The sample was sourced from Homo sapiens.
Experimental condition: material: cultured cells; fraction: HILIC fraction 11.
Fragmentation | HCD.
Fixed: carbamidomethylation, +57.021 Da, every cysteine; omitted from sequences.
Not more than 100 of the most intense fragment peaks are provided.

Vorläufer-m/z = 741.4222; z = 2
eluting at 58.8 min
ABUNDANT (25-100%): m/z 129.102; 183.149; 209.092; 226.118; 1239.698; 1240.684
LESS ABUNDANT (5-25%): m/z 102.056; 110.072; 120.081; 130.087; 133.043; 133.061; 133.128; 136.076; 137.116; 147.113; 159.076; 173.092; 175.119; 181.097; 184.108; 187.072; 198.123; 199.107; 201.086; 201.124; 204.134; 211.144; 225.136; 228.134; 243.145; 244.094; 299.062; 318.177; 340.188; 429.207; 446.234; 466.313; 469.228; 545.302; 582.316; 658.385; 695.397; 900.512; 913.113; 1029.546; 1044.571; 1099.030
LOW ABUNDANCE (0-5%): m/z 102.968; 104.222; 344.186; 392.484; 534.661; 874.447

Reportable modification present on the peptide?
No, there is none to report.

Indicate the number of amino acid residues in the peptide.
A total of 13 residues.

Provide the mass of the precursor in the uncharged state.
First m/z − 1.00728, then × 2: 1480.830 Da.

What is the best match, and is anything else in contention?
  NKPIEEIIVQNGK (prob. 99%)

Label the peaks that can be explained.
147.113 -> y1+ | 204.134 -> y2+ | 318.177 -> y3+ | 446.234 -> y4+ | 545.302 -> y5+ | 658.385 -> y6+ | 900.512 -> y8+ | 1029.546 -> y9+ | 1239.698 -> y11+ | 243.145 -> b2+ | 582.316 -> b5+ | 129.102 -> y1-H2O+ | 130.087 -> y1-NH3+ | 429.207 -> y4-NH3+ | 225.136 -> b2-H2O+ | 226.118 -> b2-NH3+ | 340.188 -> int. PIE | 469.228 -> int. PIEE | 695.397 -> int. PIEEII | 102.056 -> imm E

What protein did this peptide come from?
Rab GDP dissociation inhibitor beta (GDI2, P50395), residues 252 to 264.